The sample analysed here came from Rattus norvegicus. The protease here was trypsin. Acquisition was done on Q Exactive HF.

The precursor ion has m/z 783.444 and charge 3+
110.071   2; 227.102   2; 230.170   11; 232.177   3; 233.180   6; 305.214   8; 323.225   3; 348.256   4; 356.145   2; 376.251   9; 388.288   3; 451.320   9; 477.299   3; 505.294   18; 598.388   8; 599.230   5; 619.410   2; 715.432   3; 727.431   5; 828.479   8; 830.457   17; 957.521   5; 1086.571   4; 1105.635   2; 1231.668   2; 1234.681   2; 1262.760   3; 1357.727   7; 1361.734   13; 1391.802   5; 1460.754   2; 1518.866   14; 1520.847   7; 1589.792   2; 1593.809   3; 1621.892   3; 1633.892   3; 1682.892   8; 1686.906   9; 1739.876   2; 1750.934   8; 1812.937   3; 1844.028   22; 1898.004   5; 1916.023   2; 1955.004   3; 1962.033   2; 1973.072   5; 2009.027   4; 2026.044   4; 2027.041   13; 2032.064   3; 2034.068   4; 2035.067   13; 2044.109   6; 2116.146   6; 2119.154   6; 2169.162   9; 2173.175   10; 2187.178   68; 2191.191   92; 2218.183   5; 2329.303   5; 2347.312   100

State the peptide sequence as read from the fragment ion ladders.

For the precursor at m/z 783.444 in charge state 3+, the neutral mass is 2347.310 Da.

y ions in order from the C-terminus, measured from water plus a proton (19.018):
y1 451.320: +432.302 = K(+304.21)
y2 598.388: +147.068 = F
y3 727.431: +129.043 = E
y4 828.479: +101.048 = T
y5 957.521: +129.042 = E
y6 1086.571: +129.050 = E
y7 1518.866: +432.295 = K(+304.21)
y8 1633.892: +115.026 = D
y10 1844.028: +210.136 = a gap that may be L/I + P (this step gives no order)
y11 1973.072: +129.044 = E
From the end of the y ladder to the whole peptide (MH+): 375.25 = A with the terminal +304.21

For the b series, read from the N-terminus and start from a proton (1.007):
b1 376.251: +375.244 = A with the terminal +304.21
b2 505.294: +129.043 = E
b4 715.432: +210.138 = a gap that may be L/I + P (this step gives no order)
b5 830.457: +115.025 = D
b6 1262.760: +432.303 = K(+304.21)
b7 1391.802: +129.042 = E
b8 1520.847: +129.045 = E
b9 1621.892: +101.045 = T
b10 1750.934: +129.042 = E
b11 1898.004: +147.070 = F
How far from the last b ion to MH+ minus water? 432.30 = K(+304.21)

That gives [TMTpro]-AE[gap 210.138]DK[TMTpro]EETEFK[TMTpro]; these steps do not settle the rest.

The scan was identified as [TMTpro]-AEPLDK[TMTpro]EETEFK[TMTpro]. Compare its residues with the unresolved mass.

PL accounts for the 210.138 gap (calc. 210.137).
Its calculated mass is 2347.309 Da, and the precursor gives 2347.310.

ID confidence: 99%
Labelled peaks: 305.214 -> cleaved tag, 348.256 -> a1, 376.251 -> b1, 451.320 -> y1, 477.299 -> a2, 505.294 -> b2, 598.388 -> y2, 715.432 -> b4, 727.431 -> y3, 828.479 -> y4, 830.457 -> b5, 957.521 -> y5, 1086.571 -> y6, 1262.760 -> b6, 1391.802 -> b7, 1518.866 -> y7, 1520.847 -> b8, 1621.892 -> b9, 1633.892 -> y8, 1750.934 -> b10, 1844.028 -> y10, 1898.004 -> b11, 1973.072 -> y11